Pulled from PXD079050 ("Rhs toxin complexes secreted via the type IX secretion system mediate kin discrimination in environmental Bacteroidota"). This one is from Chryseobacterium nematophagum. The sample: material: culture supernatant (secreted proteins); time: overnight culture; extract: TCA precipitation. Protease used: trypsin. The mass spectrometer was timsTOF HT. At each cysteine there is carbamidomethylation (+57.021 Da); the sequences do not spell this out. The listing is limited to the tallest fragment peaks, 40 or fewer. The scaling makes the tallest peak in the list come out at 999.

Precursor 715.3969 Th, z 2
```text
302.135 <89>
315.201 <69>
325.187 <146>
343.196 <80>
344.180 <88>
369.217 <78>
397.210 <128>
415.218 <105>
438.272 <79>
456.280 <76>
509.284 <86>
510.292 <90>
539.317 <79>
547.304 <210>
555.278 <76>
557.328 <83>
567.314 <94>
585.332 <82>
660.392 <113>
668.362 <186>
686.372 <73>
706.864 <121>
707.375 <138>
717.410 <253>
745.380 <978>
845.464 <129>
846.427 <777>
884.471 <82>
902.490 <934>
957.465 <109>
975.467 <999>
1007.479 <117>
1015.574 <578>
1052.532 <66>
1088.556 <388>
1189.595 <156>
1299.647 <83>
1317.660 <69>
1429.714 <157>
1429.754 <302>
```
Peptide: EATILGQGIGLAMR 99%
PTMs: none
Backbone bonds with an ion: 7 of 13
Observed mass: 1428.779 Da
Peak assignments: 547.304 (y5) | 660.392 (y6) | 717.410 (y7) | 845.464 (y8) | 902.490 (y9) | 1015.574 (y10) | 302.135 (b3) | 415.218 (b4) | 585.332 (b6) | 397.210 (b4-H2O) | 510.292 (b5-H2O) | 567.314 (b6-H2O) | 557.328 (a6)